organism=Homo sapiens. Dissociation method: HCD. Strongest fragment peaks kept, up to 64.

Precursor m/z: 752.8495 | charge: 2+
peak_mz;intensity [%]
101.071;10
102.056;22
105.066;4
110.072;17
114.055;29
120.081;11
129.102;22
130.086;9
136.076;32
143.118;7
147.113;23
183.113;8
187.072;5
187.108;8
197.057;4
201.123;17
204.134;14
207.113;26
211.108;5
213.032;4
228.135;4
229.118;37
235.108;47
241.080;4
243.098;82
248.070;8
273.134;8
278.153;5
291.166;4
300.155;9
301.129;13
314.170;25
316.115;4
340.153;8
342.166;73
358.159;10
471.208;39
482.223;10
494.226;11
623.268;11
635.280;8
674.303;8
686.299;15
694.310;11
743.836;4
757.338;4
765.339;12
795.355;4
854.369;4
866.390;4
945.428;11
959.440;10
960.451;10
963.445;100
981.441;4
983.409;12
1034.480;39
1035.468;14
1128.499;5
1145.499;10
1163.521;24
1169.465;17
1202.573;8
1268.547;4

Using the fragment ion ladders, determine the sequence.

For precursor m/z 752.8495 and charge 2+: neutral mass 1503.684 Da.

y ions, from the C-terminus, starting at water plus a proton (19.018):
y1 147.113: +128.095 = K
y2 278.153: +131.040 = M
y4 494.226: +216.073 = a gap that fits D + T, or E + S (order open)
y5 623.268: +129.042 = E
y6 694.310: +71.042 = A
y7 765.339: +71.029 = A
y8 866.390: +101.051 = T
y9 963.445: +97.055 = P
y10 1034.480: +71.035 = A
y11 1163.521: +129.041 = E
From the last y ion to the whole peptide (MH+): 341.17 = a stretch of undetermined residues

We read the b series from the N-terminus, starting from a proton (1.007):
b1 114.055: +113.048 = A with the terminal +42.01
b2 243.098: +129.043 = E
b3 342.166: +99.068 = V
b4 471.208: +129.042 = E

So far the sequence reads [+42.0106]-AEVEAPTAAE<gap 216.073>MK, with masses in place of the unread parts.

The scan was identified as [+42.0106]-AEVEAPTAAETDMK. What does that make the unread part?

TD accounts for the 216.073 gap (calc. 216.075).
Peptide mass: 1503.676 Da (calculated).

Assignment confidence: near certain, 99%
Ions assigned:
- y1, 147.11
- y2, 278.15
- y4, 494.23
- y5, 623.27
- y6, 694.31
- y7, 765.34
- y8, 866.39
- y9, 963.45
- y9++, 482.22
- y10, 1034.48
- y11, 1163.52
- b1, 114.06
- b2, 243.10
- b3, 342.17
- b4, 471.21
- y1-H2O, 129.10
- y1-NH3, 130.09
- y9-H2O, 945.43
- y11-H2O, 1145.50
- a3, 314.17
- p-H2O++, 743.84
- internal-EV-CO, 201.12
- internal-EV-H2O, 211.11
- internal-EV, 229.12
- internal-VEA, 300.16
- internal-EVE-H2O, 340.15
- internal-EVE, 358.16
- Imm-E, 102.06